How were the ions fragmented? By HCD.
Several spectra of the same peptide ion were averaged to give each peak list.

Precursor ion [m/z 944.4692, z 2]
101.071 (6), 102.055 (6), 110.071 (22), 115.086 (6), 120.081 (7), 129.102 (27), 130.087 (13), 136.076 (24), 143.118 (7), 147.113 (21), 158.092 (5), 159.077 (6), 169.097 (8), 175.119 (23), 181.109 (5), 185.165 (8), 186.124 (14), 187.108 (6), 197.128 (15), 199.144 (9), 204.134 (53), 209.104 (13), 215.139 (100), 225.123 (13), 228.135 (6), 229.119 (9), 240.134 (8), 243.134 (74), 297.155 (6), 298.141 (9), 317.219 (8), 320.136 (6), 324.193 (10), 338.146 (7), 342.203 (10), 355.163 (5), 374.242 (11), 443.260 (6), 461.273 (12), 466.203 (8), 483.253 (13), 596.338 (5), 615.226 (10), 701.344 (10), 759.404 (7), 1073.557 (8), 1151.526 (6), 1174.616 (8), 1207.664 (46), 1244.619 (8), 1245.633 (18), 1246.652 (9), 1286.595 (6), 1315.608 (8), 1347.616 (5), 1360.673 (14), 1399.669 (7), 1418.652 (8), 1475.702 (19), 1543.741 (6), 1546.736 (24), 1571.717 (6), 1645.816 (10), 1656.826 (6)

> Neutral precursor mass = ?
1886.924 Da, where the mass equals 2 times (m/z − 1.00728).

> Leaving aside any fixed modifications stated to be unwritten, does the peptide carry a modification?
Yes. To report: a sodium ion in place of a proton on the C-terminus.

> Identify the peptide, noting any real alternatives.
ELVADDATNTVYISGIGK plus a sodium ion in place of a proton (+21.982 Da), site not determined
Confidence in the match: 99%
Alternatives: none

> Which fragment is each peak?
a1 102.055
immonium Y 136.076
y1 169.097
a2 215.139
b2-H2O 225.123
internal-GIG 228.135
b2 243.134
b3-H2O 324.193
b3 342.203
y5 483.253
y6 596.338
y7 759.404
y10 1073.557
y11 1174.616
y12 1245.633
y12 13C 1246.652
y13 1360.673
y14 1475.702
y15 1546.736
y16 1645.816

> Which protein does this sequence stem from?
Uncharacterized protein YncE (yncE, P76116), residues 145 to 162.

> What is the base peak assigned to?
m/z 215.139 is identified as a2, representing the first 2 residues (EL), charge 1+, minus CO.

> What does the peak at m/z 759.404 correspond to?
At m/z 759.404 the ion is y7, which denotes the last 7 residues (YISGIGK), charge 1+.